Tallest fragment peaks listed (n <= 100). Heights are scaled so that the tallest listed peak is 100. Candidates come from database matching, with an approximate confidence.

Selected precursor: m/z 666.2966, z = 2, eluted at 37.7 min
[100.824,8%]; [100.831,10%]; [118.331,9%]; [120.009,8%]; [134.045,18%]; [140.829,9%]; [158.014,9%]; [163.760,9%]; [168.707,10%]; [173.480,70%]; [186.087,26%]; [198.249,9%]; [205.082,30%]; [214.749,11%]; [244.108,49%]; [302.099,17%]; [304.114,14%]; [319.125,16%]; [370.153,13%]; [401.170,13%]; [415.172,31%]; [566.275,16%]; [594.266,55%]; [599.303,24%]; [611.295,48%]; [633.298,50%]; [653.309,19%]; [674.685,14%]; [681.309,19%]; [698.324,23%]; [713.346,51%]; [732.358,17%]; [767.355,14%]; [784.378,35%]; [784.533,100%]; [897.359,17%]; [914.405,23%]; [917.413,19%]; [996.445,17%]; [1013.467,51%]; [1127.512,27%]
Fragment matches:
134.045 y1+
186.087 internal-NA
205.082 y2+
244.108 b2+
302.099 y3-NH3+
304.114 internal-SSE
319.125 y3+
401.170 y4-NH3+
415.172 b4+
594.266 b6-NH3+
599.303 internal-PVSSEV
611.295 b6+
698.324 b7+
914.405 b9+
917.413 y9+
996.445 b10-NH3+
1013.467 b10+
1127.512 b11+
Ranking:
1. GWGNPVSSEVNAD (99%)
Calculated monoisotopic mass: 1330.5790 Da
Mass error: -0.2 ppm
Cleavages seen: 8 of 12
Taxon: Schizosaccharomyces japonicus
Observed mass: 1330.579 Da
Order not fixed by the main ion series: G1-W2, G3-N4, P5-V6, S8-E9

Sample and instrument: Material from Schizosaccharomyces japonicus was analysed. Conditions of this sample: material: vegetative cells; genotype: Pab2-TurboID fusion; treatment: bait: Pab2-TurboID proximity labeling; extract: streptavidin enrichment of biotinylated proteins. Proteins were cut into peptides with trypsin. MS instrument: Orbitrap Fusion | fragmentation: HCD.